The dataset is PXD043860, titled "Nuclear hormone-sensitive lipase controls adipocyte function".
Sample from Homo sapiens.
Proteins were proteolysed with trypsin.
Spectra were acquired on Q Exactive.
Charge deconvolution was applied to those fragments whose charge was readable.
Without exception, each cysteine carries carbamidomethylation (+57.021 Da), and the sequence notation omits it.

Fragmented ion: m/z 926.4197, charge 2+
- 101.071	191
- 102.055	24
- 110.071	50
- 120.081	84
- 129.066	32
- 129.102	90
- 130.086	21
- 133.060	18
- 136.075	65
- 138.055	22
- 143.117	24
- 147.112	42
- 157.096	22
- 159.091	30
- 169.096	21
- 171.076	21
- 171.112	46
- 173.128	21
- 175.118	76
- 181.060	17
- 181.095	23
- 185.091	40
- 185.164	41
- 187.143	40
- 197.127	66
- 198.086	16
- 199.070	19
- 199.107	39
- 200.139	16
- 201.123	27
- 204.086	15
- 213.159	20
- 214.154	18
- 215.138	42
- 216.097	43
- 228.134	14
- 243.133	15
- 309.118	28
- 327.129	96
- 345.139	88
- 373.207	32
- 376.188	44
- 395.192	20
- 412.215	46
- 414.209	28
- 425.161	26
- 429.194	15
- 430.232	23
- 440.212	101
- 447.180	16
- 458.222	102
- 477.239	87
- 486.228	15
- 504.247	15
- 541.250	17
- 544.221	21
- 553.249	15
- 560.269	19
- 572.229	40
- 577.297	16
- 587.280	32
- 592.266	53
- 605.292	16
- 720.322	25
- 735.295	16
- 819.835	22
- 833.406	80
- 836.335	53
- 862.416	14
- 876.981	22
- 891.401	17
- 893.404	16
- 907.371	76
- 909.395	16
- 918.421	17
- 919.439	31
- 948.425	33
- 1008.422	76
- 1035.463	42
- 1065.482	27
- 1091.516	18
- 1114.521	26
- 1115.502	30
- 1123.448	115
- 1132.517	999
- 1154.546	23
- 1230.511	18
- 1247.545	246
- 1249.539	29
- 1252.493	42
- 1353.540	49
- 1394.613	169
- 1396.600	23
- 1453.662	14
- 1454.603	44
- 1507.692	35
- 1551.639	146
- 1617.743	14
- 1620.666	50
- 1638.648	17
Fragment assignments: y1 175.118; y3 376.188; y4 477.239; y5 592.266; y7 833.406; y8 948.425; y9 1035.463; y11 1247.545; y12 1394.613; y13 1507.692; b3 345.139; b4 458.222; b5 605.292; b6 720.322; b10 1132.517; y11-NH3 1230.511; y14-H2O 1617.743; b2-H2O 199.070; b3-H2O 327.129; b4-H2O 440.212; b5-H2O 587.280; a1 102.055; a5 577.297; internal-PS-CO 157.096; internal-PS 185.091; internal-SQ-H2O 198.086; internal-SQ 216.097; internal-QLFD 504.247; immonium Q 101.071; immonium F 120.081
Sequence: ESQLFDPSDLQDTSNR
Chance of being right: 0.99
Modified residues: none
Monoisotopic mass: 1850.8282 Da
Intensity explained: 55%
Bonds covered: 12 of 15
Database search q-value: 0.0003
Species: Homo sapiens
Observed mass: 1850.825 Da